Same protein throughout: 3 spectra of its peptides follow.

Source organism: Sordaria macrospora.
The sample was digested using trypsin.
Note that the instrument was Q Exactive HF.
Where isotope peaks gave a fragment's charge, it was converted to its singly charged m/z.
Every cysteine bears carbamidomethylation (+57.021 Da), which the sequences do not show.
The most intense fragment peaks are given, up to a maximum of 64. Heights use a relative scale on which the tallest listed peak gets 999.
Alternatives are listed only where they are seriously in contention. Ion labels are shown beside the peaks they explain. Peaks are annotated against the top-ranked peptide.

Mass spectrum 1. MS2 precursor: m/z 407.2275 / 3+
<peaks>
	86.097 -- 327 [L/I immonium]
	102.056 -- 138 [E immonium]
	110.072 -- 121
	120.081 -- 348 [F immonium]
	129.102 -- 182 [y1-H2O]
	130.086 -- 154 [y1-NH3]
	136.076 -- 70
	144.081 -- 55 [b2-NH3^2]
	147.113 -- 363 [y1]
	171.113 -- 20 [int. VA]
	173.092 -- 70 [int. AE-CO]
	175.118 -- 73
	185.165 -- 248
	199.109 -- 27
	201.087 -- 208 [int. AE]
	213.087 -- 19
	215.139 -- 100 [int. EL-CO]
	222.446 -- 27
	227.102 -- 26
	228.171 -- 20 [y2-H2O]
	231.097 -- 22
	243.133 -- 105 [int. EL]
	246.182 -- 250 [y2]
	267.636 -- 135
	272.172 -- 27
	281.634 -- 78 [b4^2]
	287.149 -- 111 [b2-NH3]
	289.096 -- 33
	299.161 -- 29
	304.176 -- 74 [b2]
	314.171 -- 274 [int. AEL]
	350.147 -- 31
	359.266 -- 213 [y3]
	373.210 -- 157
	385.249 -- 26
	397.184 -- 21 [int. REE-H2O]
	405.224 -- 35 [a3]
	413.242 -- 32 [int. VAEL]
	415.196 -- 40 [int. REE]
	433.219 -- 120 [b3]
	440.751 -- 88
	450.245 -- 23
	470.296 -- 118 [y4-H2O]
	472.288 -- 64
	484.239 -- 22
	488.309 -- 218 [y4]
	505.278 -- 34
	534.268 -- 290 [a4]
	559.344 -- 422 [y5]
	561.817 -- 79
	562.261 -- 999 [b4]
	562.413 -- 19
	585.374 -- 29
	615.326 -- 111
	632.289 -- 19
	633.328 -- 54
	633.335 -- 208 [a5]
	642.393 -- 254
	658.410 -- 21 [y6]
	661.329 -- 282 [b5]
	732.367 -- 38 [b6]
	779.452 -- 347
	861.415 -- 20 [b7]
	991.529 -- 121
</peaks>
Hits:
* FREEVAELVK, 99%

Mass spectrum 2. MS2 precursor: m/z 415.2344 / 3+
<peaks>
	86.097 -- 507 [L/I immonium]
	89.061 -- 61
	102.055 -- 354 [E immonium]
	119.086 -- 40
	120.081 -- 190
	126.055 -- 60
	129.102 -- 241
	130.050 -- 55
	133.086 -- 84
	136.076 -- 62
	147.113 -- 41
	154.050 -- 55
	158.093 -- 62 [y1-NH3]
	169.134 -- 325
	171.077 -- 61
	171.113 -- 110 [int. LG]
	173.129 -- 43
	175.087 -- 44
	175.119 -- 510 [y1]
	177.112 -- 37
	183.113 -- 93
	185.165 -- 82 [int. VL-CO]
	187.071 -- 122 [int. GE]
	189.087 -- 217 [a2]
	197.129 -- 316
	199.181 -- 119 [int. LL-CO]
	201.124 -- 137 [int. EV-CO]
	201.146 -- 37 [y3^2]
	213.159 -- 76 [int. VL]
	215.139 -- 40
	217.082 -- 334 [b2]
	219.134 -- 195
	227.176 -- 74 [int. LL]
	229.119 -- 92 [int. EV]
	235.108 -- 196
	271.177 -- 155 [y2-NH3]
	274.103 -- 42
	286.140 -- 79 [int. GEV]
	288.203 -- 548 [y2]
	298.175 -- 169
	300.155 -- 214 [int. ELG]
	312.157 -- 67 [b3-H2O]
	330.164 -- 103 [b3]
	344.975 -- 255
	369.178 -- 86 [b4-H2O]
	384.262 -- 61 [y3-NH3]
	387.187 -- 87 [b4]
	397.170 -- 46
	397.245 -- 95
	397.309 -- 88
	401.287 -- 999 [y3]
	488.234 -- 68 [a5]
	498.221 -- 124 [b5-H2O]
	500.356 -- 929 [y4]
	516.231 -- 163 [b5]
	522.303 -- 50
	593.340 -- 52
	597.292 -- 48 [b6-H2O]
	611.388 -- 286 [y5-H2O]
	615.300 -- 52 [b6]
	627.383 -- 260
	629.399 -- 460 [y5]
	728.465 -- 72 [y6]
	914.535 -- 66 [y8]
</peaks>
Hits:
* SELGEVEVLLR, 99%

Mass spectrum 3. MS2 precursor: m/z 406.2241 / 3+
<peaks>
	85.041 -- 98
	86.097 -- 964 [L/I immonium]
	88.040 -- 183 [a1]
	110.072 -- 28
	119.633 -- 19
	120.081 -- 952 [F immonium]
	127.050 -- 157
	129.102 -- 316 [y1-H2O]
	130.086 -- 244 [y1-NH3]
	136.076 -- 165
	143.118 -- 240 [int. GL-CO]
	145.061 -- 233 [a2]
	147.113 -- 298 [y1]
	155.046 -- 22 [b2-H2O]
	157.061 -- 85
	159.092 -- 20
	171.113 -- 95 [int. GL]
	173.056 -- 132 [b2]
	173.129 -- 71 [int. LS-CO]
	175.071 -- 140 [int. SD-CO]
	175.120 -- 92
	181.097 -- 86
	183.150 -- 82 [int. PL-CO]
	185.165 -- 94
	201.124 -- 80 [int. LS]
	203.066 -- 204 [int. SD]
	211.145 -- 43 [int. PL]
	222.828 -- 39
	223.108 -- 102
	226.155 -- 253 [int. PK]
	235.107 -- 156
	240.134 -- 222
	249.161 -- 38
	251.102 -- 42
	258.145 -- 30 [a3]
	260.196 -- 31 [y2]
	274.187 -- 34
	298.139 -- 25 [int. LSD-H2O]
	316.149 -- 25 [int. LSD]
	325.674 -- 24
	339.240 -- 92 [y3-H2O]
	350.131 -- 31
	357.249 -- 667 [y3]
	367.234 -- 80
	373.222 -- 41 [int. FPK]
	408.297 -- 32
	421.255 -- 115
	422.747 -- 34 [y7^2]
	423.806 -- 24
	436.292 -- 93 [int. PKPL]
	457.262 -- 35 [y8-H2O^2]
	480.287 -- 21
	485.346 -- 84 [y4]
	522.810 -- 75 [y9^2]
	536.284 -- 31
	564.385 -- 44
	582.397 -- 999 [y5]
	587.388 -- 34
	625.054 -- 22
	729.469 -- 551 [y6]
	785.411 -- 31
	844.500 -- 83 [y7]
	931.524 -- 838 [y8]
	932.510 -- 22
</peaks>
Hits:
* DGLSDFPKPLK, 99%

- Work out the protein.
  Transport protein USO1 (SMACR_09359, A0A8S8ZFR5).